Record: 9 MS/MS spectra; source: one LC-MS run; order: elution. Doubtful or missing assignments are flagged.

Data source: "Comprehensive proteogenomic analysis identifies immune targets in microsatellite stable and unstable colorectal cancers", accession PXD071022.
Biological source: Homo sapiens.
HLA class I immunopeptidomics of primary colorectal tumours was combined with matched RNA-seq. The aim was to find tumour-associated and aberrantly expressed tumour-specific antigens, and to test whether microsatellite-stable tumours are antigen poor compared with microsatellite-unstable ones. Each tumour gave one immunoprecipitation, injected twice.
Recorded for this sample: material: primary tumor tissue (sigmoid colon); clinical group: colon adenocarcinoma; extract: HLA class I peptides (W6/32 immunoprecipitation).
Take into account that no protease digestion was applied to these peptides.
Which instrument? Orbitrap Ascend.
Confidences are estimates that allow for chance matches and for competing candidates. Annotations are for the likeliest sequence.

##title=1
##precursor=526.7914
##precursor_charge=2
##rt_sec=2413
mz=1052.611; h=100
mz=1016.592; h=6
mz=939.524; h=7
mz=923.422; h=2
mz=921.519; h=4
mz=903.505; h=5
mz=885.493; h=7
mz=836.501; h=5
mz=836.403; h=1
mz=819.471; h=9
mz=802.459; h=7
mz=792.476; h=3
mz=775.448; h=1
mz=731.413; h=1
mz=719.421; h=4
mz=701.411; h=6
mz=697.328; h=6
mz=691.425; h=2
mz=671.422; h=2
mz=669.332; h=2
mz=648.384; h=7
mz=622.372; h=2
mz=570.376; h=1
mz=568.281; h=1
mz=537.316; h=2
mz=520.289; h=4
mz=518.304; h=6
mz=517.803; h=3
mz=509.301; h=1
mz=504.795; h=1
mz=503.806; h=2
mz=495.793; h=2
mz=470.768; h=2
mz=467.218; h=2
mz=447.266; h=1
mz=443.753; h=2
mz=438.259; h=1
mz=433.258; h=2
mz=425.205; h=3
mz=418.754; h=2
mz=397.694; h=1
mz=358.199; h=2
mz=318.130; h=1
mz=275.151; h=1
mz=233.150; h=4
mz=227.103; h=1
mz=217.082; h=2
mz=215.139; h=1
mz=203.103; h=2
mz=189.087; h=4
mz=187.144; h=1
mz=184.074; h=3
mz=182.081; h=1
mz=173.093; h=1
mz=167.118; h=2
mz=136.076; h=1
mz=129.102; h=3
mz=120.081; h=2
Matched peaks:
- y5, 622.372
- y7, 836.501
- y7(2+), 418.754
- b2, 217.082
- b3, 318.130
- y7-NH3, 819.471
- a2, 189.087
- imm. F, 120.081
Best candidate: SETLTRAKF
Confidence: fairly high
Error: +1.9 ppm
Likely interfering peptide: RYLSKATTL, 2+, precursor 526.81. Ions: y2 233.150, b3 433.258, b4 520.289, b5 648.384, b6 719.421, b8 921.519

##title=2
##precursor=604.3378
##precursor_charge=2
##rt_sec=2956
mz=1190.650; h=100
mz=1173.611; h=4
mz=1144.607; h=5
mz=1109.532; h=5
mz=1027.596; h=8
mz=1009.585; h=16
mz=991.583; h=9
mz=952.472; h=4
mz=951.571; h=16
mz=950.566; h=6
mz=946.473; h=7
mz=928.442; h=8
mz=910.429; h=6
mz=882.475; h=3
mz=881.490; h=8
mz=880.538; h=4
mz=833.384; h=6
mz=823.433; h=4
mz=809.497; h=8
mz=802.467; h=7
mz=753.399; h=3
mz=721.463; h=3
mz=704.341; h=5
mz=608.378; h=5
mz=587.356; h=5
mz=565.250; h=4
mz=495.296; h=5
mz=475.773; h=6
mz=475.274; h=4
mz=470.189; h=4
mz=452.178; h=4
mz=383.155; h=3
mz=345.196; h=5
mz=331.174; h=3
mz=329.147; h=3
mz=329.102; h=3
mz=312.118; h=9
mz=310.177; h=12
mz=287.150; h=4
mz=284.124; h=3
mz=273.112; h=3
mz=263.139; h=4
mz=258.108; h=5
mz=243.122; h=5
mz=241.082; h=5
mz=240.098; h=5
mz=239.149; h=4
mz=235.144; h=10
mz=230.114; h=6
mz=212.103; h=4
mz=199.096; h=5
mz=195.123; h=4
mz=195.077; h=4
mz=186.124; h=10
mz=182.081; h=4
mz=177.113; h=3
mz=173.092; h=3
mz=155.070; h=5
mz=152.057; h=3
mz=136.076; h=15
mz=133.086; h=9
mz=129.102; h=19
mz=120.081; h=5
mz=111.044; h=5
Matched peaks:
- y1, 182.081
- y2, 310.177
- y4, 495.296
- y5, 608.378
- y6, 721.463
- y9, 950.566
- b2, 258.108
- b3, 329.147
- b2-H2O, 240.098
- b2-NH3, 241.082
- b3-NH3, 312.118
- b4-NH3, 383.155
- b5-NH3, 470.189
- a2, 230.114
- imm. Y, 136.076
Best candidate: QEAASLLGKKY
Confidence: high
Error: +0.2 ppm

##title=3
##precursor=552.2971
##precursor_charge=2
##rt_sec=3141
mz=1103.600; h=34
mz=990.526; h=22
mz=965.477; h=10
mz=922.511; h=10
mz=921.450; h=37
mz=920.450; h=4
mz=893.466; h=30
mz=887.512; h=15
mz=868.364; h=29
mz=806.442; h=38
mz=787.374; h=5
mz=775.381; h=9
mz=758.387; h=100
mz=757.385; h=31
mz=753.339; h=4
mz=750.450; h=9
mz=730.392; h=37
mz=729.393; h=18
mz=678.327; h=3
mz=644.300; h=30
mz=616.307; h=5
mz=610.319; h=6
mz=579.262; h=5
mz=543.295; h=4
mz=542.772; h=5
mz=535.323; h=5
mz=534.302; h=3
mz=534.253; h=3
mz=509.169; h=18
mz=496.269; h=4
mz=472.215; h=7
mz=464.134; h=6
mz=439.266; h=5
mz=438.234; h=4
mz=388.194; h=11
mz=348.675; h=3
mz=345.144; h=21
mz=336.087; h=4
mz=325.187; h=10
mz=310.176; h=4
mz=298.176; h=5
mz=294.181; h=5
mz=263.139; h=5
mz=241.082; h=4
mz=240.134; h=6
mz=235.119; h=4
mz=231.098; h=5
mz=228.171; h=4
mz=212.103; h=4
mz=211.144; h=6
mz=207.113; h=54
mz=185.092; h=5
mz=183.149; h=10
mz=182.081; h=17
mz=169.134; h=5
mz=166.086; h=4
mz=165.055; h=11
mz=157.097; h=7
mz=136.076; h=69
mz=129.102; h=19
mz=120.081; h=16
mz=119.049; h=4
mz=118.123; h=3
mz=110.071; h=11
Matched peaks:
- y1, 182.081
- y6, 750.450
- y7, 887.512
- b6(2+), 348.675
- b8, 922.511
- b6-H2O, 678.327
- precursor-H2O(2+), 543.295
- imm. H, 110.071
- imm. Y, 136.076
Best candidate: SEHSVRILY
Confidence: fairly high
Error: +2.3 ppm
Likely interfering peptide: LPSPVTAQKY, 2+, precursor 552.31. Ions: b2 211.144, b3 298.176, y2 310.176, y3 438.234, y5 610.319, y7 806.442, y9 990.526

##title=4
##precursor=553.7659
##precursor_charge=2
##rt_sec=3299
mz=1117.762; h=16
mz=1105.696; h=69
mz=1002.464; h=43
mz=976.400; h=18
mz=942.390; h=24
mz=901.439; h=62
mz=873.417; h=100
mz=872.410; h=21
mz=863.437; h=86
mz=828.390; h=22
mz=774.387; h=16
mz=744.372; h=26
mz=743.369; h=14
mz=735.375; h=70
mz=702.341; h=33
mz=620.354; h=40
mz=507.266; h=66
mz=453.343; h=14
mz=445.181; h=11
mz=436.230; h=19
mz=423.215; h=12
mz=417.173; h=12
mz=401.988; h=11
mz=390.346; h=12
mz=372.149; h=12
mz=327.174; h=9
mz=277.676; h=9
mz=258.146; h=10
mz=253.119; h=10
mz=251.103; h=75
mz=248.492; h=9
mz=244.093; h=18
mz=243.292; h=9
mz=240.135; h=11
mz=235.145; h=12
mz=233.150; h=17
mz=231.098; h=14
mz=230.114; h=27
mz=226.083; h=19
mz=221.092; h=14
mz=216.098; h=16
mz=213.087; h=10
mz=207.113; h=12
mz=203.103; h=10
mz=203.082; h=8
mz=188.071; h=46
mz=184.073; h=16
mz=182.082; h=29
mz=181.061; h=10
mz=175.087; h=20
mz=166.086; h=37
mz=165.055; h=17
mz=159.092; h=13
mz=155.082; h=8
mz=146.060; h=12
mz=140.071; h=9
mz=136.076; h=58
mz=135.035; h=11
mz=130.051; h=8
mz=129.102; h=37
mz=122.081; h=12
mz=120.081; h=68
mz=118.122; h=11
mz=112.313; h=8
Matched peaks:
- y1, 166.086
- y3, 436.230
- y4, 507.266
- y5, 620.354
- y6, 735.375
- y7, 863.437
- b2, 244.093
- b3, 372.149
- y7-H2O(2+), 423.215
- b2-H2O, 226.083
- a2, 216.098
- imm. F, 120.081
Best candidate: NEQDLANRF
Confidence: high
Error: +1.8 ppm

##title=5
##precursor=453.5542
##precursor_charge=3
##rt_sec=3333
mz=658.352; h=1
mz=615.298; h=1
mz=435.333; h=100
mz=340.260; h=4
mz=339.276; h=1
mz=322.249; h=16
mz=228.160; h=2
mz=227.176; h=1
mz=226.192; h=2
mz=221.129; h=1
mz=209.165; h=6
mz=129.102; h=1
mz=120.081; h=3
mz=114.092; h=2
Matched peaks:
- b5, 615.298
- imm. F, 120.081
Best candidate: KEIEDAEKYSF
Confidence: low

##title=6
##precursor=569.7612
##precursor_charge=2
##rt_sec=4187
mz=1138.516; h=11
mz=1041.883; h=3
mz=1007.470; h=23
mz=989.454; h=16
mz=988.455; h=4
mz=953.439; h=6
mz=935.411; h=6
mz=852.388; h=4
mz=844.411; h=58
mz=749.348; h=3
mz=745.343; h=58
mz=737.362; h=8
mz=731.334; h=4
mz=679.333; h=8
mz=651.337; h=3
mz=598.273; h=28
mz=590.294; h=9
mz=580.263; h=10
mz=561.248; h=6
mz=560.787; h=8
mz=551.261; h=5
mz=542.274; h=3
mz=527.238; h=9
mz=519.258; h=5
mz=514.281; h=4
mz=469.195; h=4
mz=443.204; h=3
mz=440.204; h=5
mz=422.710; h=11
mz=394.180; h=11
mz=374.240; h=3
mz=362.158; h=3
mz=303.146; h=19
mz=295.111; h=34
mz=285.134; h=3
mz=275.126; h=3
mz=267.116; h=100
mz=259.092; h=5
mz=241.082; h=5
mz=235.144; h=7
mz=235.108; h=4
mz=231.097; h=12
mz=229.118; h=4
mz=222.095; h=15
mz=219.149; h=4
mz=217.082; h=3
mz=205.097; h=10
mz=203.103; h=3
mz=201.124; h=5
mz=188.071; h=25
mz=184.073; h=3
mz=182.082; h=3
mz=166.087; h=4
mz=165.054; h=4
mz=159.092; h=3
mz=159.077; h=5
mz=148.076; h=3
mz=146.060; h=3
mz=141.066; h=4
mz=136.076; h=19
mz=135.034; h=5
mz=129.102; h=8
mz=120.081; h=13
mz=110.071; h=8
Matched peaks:
- y1, 166.087
- y2, 303.146
- y3, 440.204
- y4, 527.238
- y5, 598.273
- y6, 745.343
- y7, 844.411
- y7(2+), 422.710
- y8, 1007.470
- b2, 295.111
- b3, 394.180
- y1-H2O, 148.076
- y2-H2O, 285.134
- y5-H2O, 580.263
- y8-H2O, 989.454
- a2, 267.116
- precursor-NH3(2+), 561.248
- precursor, 1138.516
- internal AS-H2O, 141.066
- internal AS, 159.077
- internal HH, 275.126
- internal SHH, 362.158
- internal FASH, 443.204
- imm. H, 110.071
- imm. F, 120.081
- imm. Y, 136.076
Best candidate: MYVFASHHF
Confidence: high
Error: +1.1 ppm
Likely interfering peptide: GETDFAKGEW, 2+, precursor 570.25. Ions: y1 205.097, y4 519.258, y5 590.294, y6 737.362, b7 749.348, y7 852.388, b9 935.411, y8 953.439

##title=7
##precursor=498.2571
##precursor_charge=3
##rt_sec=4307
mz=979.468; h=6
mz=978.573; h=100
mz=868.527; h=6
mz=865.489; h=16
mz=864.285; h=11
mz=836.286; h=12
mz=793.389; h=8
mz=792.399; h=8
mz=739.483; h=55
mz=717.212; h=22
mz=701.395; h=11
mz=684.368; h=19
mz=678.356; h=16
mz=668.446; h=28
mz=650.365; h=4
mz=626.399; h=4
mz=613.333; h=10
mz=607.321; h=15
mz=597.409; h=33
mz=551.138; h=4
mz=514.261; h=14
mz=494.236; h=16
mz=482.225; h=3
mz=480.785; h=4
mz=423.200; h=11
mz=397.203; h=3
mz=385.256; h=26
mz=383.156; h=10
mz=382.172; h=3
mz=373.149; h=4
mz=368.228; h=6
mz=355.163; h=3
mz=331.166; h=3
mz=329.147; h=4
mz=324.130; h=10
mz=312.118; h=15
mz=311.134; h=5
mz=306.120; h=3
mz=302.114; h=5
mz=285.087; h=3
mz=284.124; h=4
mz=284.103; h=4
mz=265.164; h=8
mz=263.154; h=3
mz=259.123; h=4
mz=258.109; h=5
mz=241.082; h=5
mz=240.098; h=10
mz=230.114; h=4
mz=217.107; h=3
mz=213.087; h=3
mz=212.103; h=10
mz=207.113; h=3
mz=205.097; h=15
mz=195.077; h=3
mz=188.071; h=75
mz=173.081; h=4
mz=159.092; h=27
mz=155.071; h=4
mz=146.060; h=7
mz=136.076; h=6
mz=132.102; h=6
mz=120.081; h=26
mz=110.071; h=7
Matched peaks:
- y1, 205.097
- b4, 514.261
- b5, 613.333
- b6, 684.368
- imm. F, 120.081
- imm. W, 159.092
Best candidate: REIDVAKNQSFW
Confidence: fairly high
Error: +1.6 ppm
Likely interfering peptide: QEAAVIPRL, 2+, precursor 498.80. Ions: y1 132.102, b2 258.109, b3 329.147, y3 385.256, y5 597.409, y6 668.446, y7 739.483, b8 865.489, y8 868.527

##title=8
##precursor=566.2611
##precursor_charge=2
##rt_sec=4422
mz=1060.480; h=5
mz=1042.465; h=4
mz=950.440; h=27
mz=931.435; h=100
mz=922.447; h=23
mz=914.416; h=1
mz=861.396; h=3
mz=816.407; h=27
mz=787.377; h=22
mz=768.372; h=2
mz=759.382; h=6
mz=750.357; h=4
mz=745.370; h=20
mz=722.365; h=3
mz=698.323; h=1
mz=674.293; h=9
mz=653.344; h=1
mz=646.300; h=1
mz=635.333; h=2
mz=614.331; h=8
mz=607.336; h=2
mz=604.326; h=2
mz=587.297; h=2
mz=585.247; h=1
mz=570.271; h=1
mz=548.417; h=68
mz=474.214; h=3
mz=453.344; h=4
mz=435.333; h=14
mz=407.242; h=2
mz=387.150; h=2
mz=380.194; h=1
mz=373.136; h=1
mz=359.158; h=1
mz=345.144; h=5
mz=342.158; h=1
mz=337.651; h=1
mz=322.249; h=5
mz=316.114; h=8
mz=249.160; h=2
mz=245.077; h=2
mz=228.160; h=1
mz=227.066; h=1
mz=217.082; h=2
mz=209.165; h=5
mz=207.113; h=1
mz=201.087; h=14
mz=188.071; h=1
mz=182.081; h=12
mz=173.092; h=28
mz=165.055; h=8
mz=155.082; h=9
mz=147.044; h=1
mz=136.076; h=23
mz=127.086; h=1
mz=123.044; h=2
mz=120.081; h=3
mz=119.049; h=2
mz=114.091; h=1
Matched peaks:
- y1, 182.081
- y2, 345.144
- y4, 614.331
- y5, 745.370
- y6, 816.407
- y7, 931.435
- y8, 1060.480
- b2, 201.087
- b3, 316.114
- b4, 387.150
- b6, 674.293
- b6(2+), 337.651
- b7, 787.377
- b8, 950.440
- y7-NH3, 914.416
- y8-H2O, 1042.465
- a2, 173.092
- a4, 359.158
- a6, 646.300
- a7, 759.382
- a8, 922.447
- internal ED-CO, 217.082
- internal ED-H2O, 227.066
- internal ED, 245.077
- internal DAMR, 474.214
- imm. Y, 136.076
Best candidate: AEDAMRLYY
Confidence: high
Error: +0.9 ppm

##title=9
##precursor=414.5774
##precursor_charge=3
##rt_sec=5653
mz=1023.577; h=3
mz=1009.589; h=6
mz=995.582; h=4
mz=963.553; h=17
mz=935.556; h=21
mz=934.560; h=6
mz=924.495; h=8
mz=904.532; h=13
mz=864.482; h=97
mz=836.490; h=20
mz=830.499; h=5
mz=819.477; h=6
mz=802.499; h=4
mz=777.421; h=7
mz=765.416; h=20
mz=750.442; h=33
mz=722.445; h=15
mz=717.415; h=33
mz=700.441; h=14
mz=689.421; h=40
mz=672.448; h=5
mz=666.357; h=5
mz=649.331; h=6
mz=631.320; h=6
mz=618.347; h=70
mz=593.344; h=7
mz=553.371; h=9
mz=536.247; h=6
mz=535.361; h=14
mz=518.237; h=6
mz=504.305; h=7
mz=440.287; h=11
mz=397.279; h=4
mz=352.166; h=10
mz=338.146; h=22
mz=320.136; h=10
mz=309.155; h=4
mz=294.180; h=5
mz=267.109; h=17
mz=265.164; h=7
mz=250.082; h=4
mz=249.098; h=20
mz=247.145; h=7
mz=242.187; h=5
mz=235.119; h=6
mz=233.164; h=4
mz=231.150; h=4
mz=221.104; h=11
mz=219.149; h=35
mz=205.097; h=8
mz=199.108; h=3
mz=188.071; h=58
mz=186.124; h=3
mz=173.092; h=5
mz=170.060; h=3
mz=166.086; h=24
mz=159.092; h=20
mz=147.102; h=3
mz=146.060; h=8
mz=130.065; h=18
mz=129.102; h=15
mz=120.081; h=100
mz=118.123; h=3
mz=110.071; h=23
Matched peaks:
- y1, 166.086
- y8, 995.582
- b2, 247.145
- b6, 750.442
- b7, 864.482
- b8, 963.553
- a2, 219.149
- a6, 722.445
- a7, 836.490
- a8, 935.556
- internal PRLH, 504.305
- internal PRLHN, 618.347
- internal PRLHNV, 717.415
- imm. H, 110.071
- imm. F, 120.081
Best candidate: VFPRLHNVLF
Confidence: high
Error: +1.9 ppm
Likely interfering peptide: AEHPTIKIFW, 3+, precursor 414.56. Ions: y1 205.097, b3 338.146, y2 352.166, b5 536.247, y4 593.344, b6 649.331, b7 777.421, y7 904.532